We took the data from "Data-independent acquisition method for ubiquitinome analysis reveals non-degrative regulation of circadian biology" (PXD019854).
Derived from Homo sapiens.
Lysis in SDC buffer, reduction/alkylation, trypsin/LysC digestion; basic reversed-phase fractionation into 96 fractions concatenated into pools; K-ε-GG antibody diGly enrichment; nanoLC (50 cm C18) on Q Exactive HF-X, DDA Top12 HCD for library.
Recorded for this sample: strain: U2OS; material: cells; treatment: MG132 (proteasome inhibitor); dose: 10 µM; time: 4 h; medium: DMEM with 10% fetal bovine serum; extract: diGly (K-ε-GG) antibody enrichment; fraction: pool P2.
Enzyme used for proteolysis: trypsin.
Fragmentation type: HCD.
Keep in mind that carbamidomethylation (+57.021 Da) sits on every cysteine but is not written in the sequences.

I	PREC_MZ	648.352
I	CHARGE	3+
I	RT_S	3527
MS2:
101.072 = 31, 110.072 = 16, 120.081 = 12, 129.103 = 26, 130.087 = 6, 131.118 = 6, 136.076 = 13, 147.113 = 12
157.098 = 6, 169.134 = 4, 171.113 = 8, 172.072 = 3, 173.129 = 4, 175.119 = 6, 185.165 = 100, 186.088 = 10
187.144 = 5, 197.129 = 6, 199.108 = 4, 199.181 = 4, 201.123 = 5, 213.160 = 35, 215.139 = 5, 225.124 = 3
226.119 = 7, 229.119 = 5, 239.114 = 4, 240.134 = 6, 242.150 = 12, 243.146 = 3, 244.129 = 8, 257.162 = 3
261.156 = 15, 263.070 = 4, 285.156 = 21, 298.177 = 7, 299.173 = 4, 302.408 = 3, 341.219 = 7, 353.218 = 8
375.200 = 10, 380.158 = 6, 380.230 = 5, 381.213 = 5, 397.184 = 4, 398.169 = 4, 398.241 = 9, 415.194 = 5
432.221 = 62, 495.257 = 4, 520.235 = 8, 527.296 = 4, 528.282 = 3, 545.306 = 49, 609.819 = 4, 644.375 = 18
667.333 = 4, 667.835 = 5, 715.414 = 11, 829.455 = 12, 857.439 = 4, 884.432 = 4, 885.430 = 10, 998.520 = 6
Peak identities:
147.11,y1
261.16,y2
375.20,y3
432.22,y4
545.31,y5
644.38,y6
715.41,y7
829.46,y8
609.82,y10 2+
667.33,y11 2+
213.16,b2
341.22,b3
398.24,b4
129.10,y1-H2O
130.09,y1-NH3
243.15,y2-H2O
244.13,y2-NH3
415.19,y4-NH3
528.28,y5-NH3
857.44,y15-NH3 2+
380.23,b4-H2O
381.21,b4-NH3
185.17,a2
157.10,internal GV
171.11,internal AV
172.07,internal GN
186.09,internal QG
201.12,internal ID-CO
229.12,internal ID
242.15,internal LQ
263.07,internal DM(ox)
285.16,internal QGV
299.17,internal LQG
527.30,internal K(gg)NAV
101.07,imm(Q)
667.84,y11 2+ iso1
Plausible peptides:
* VLQGVIDM(ox)K(gg)NAVIGNNK | 0.99
Mods: oxidation on M8 and a diglycine remnant of ubiquitin on K9; Molecular formula: C82H143N25O27S; Matched intensity: 75%; Bonds covered: 13 of 16; From protein: Armadillo repeat-containing protein 8 (ARMC8, Q8IUR7); Protein's organism: Homo sapiens; Observed mass: 1942.034 Da; Stretches of unproven order: V1-L2, V5-I6, M8-K9